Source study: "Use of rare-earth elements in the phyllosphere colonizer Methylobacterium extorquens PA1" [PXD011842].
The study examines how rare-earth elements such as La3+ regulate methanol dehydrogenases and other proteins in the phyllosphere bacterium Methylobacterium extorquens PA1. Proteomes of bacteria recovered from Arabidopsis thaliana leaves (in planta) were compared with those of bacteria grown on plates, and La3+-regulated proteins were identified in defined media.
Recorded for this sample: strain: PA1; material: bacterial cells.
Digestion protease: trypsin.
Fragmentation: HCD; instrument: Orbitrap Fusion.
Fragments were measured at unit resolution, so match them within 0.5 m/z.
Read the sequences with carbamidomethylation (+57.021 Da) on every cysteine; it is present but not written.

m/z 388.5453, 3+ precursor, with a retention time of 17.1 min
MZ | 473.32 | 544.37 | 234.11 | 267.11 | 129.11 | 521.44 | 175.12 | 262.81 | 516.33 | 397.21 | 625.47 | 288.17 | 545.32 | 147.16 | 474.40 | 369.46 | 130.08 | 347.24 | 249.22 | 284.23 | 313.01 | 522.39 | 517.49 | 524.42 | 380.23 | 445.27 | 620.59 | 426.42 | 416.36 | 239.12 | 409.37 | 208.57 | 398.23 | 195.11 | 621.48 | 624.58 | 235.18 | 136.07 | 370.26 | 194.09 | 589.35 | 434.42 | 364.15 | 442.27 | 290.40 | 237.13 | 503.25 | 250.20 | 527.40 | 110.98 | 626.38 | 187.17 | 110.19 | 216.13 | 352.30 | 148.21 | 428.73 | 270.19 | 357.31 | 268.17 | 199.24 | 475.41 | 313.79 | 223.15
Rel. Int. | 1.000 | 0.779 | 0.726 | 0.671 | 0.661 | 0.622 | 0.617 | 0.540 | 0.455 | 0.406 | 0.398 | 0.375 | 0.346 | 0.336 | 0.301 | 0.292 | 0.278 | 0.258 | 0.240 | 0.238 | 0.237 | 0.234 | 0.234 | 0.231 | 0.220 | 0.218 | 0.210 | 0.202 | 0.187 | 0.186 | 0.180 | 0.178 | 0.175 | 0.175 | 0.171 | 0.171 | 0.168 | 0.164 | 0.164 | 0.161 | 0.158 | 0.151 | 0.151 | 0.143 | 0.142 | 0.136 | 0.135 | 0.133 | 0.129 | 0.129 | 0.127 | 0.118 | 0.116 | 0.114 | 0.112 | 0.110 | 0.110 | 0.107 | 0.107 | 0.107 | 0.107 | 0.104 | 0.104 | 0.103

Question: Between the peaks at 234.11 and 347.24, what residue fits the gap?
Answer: The difference is 113.13, which corresponds to leucine or isoleucine (L/I), residue mass 113.08.

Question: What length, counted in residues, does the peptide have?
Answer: It contains 11 residues.

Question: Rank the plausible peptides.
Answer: RMQGAVSSLSK [99%]

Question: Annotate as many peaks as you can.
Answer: 129.11 is a1 or y1-H2O; 147.16 is y1; 234.11 is y2; 270.19 is b2-H2O; 288.17 is b2; 347.24 is y3; 409.37 is b8^2; 416.36 is b3 or y4-H2O; 434.42 is y4; 473.32 is b4; 474.40 is b4+i; 521.44 is y5; 522.39 is y5+i; 544.37 is b5; 545.32 is b5+i

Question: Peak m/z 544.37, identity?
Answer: Identity of m/z 544.37: b5 - the first 5 residues (RMQGA), charge 1+.

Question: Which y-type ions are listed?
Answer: y1, y2, y3, y4 and y5.

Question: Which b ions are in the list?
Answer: b2, b4, b5 and b8.